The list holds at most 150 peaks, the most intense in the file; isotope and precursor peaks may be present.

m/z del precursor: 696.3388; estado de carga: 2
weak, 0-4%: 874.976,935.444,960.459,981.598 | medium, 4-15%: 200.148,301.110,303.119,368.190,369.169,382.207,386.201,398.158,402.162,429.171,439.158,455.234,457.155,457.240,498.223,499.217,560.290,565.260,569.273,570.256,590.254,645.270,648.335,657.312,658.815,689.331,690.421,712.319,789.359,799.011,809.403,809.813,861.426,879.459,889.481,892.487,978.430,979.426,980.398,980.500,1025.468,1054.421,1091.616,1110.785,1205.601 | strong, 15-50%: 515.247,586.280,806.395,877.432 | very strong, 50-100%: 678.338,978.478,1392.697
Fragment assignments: 678.338 (y5), 806.395 (y6), 877.432 (y7), 978.478 (y8), 1205.601 (y10), 301.110 (b3), 515.247 (b5), 586.280 (b6), 960.459 (y8-H2O), 658.815 (y11-H2O^2), 498.223 (b5-NH3)
Call: GENITAQPMFQR
Match probability: 0.99
Close rivals: n/a
Mods: none | Chemical formula: C59H94N18O19S | Mass error: -2.4 ppm | Cleavages seen: 6 of 11 | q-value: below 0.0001 | Organism: Caulobacter vibrioides | Specificity: one end was not made by the enzyme | Residues the ladder does not order: G1-E2, P8-R12

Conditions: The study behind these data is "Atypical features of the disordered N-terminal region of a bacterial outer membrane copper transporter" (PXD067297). The sample originates from Caulobacter vibrioides NA1000. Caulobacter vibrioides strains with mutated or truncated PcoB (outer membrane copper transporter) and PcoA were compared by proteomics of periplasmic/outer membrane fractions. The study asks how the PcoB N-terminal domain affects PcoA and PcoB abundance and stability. Sample conditions: strain: NA1000; medium: PYE. Digestion enzyme: trypsin. Instrument: timsTOF Pro.